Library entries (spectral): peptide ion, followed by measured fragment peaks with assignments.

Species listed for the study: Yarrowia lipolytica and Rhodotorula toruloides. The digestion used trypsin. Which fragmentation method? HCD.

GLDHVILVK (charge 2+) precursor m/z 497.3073
110.07 8 [imm. H]
120.08 6
129.10 38 [y1-H2O]
130.09 41 [y1-NH3]
143.12 55 [a2]
147.11 91 [y1]
171.11 17 [b2]
178.31 2
178.33 3
213.16 2 [internal-VI]
219.15 8
225.10 3 [internal-DH-CO]
227.17 3 [internal-IL]
228.17 5 [y2-H2O]
237.13 4 [internal-HV]
246.18 35 [y2]
253.09 9 [internal-DH]
286.14 7 [b3]
304.18 4
318.18 3 [b6^2]
326.24 4 [internal-VIL]
350.22 3 [internal-HVI]
352.16 7 [internal-DHV]
354.74 45 [y6^2]
359.27 18 [y3]
360.72 6
374.72 4 [b7^2]
384.18 7
394.73 2
395.20 13 [a4]
403.25 6 [y7-H2O^2]
410.26 3
412.26 73 [y7^2]
423.20 20 [b4]
463.30 5 [internal-HVIL]
465.24 11 [internal-LDHV]
468.80 14 [y8^2]
470.79 2
472.35 21 [y4]
479.79 17
488.30 20 [parent-H2O^2]
494.27 16 [a5]
504.26 3 [b5-H2O]
522.27 43 [b5]
562.37 5
571.42 28 [y5]
578.33 11
607.36 6 [a6]
617.34 3 [b6-H2O]
635.35 61 [b6]
649.38 3
677.40 10
708.48 27 [y6]
720.44 11 [a7]
729.36 2
730.42 5 [b7-H2O]
734.42 13
746.38 5
748.43 100 [b7]
819.51 9 [a8]
823.50 53 [y7]
829.49 3 [b8-H2O]
847.50 56 [b8]
865.52 2
Estimated confidence: 0.99